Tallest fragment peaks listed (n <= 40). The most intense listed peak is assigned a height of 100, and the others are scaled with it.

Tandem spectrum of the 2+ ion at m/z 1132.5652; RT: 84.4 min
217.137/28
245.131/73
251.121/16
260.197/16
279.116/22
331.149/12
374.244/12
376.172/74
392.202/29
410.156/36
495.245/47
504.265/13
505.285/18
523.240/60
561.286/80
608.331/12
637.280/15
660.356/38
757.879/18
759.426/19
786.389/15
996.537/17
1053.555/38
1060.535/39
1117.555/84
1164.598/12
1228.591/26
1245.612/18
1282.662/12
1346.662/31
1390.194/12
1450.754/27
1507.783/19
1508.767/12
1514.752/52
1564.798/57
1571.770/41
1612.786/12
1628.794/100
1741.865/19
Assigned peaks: y17+ = 1628.794, y11+ = 1117.555, y5+ = 561.286, b3+ = 376.172, b2+ = 245.131, b4+ = 523.240, y17-CH4SO+ = 1564.798, y15+ = 1514.752, a4+ = 495.245, y16+ = 1571.770, y10+ = 1060.535, y6+ = 660.356, y11-CH4SO+ = 1053.555, internal MMF = 410.156, y13+ = 1346.662, internal MFI = 392.202, a2+ = 217.137, y15-CH4SO+ = 1450.754, y12-NH3+ = 1228.591, internal MF = 279.116, y16-CH4SO+ = 1507.783, y7+ = 759.426, y18+ = 1741.865, y12+ = 1245.612, y15++ = 757.879, y10-CH4SO+ = 996.537, internal MF-CO = 251.121, y2+ = 260.197, y16++ = 786.389, y4+ = 504.265, y13-CH4SO+ = 1282.662
Top hit: IMMFIGGPATQGPGM[Oxidation]VVGDELK (confidence 99%)
Formula: C99H162N24O30S3
Mass error: +4.8 ppm
Explained intensity: 91%
Bond coverage: 15 of 21
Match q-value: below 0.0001
Protein: Protein transport protein Sec23A (Sec23a, Q01405)
Organism: Mus musculus
Residues the ladder does not order: I1-M2, P8-A9, P13-M15, D19-E20, L21-K22

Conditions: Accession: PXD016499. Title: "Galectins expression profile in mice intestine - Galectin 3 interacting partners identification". The biological material was derived from Mus musculus. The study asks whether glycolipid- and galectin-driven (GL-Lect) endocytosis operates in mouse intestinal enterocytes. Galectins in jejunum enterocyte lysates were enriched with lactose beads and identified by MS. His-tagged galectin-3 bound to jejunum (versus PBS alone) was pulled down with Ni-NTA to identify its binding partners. Conditions of this sample: strain: C57BL/6; material: jejunum enterocytes. Enzyme: trypsin. The data were collected using HCD fragmentation.